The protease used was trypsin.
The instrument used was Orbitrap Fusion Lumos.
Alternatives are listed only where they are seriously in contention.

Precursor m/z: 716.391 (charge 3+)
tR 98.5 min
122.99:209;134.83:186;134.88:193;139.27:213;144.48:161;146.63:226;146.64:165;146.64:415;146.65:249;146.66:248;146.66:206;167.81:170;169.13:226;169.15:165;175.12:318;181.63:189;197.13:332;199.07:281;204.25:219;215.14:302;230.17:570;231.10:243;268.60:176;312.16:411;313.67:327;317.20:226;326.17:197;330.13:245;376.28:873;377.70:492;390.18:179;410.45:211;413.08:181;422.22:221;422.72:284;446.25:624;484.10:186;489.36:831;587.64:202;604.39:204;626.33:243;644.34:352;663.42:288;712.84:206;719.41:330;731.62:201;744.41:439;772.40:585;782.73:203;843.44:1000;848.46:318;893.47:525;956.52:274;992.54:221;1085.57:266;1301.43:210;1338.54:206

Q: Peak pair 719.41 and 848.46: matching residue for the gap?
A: Gap: 129.05 | Match: glutamate (E) | Residue mass: 129.04

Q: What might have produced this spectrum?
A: [TMT6plex]-SEPTQALELTEDDIK[TMT6plex]
ID confidence: 99%
Other contenders: n/a

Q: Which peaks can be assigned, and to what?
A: {"y1": 376.28, "y2": 489.36, "y3": 604.39, "y4": 719.41, "y5": 848.46, "b1": 317.20, "b2": 446.25, "b4": 644.34, "b5": 772.40, "b6": 843.44, "b7": 956.52, "b8": 1085.57, "b4-H2O": 626.33, "a5": 744.41, "tag ion": 230.17}

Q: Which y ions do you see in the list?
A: y1, y2, y3, y4 and y5.

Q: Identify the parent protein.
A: Thioredoxin-like protein 1 (Txnl1, Q8CDN6), residues 212 to 226.

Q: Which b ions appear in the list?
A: b1, b2, b4, b5, b6, b7 and b8.